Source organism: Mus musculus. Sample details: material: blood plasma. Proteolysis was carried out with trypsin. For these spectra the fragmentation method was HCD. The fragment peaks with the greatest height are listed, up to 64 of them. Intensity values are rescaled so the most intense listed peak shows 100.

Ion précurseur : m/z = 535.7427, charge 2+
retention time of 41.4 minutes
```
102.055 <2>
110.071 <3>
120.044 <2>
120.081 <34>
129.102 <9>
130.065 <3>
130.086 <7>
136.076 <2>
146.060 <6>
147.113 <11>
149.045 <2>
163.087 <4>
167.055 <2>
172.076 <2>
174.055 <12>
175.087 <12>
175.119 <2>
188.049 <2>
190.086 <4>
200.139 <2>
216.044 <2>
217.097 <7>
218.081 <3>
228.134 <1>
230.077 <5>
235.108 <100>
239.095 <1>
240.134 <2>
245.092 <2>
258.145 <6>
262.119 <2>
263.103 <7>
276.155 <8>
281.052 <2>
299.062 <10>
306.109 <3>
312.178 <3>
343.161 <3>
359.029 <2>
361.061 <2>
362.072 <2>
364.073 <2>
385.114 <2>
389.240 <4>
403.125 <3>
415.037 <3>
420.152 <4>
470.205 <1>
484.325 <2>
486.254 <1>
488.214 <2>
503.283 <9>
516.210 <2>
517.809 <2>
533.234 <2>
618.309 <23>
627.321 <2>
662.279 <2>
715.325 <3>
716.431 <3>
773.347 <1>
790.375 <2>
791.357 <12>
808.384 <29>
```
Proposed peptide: DFW[+3.9949]DNLEK (strong)
Modifications: oxidation to kynurenine on W3
Theoretical neutral mass: 1069.4716 Da
Precursor mass error: -0.7 ppm
Cleavages seen: 6 of 7
From protein: Apolipoprotein A-I (Apoa1, Q00623)
Location: 93-100
Protein's organism: Mus musculus
Observed mass: 1069.471 Da
Peak assignments:
235.108 a2
120.081 F immonium
808.384 y6
618.309 y5
791.357 y6-NH3
147.113 y1
503.283 y4
129.102 y1-H2O
276.155 y2
263.103 b2
130.086 y1-NH3
258.145 y2-H2O
230.077 DN internal
389.240 y3
420.152 W[+3.9949]DN internal
306.109 W[+3.9949]D internal
343.161 DNL internal
533.234 W[+3.9949]DNL internal
102.055 E immonium
245.092 b2-H2O
200.139 NL-CO internal
790.375 y6-H2O
228.134 NL internal
486.254 y4-NH3